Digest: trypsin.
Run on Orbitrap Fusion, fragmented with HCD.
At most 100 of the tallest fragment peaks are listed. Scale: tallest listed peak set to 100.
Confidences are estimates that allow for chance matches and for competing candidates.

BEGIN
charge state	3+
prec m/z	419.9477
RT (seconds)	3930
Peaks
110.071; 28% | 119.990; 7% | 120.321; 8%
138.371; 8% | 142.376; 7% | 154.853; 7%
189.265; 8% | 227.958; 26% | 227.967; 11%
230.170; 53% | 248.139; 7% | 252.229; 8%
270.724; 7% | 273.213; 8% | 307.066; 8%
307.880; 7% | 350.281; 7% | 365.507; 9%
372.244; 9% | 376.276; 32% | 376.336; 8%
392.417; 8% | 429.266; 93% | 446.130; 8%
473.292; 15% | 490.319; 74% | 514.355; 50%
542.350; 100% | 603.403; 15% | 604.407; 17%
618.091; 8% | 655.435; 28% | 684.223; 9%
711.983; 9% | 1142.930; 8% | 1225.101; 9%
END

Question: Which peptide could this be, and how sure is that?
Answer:
  (+229.16)-AAGLLLNK(+229.16) - 99%

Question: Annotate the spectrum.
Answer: 230.170 is tag ion, 273.213 is a1, 372.244 is b2, 376.276 is y1, 429.266 is b3, 473.292 is y2-NH3, 490.319 is y2, 514.355 is a4, 542.350 is b4, 603.403 is y3, 655.435 is b5

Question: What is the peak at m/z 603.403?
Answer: It is y3 at m/z 603.403: the last 3 residues (LNK), charge 1+.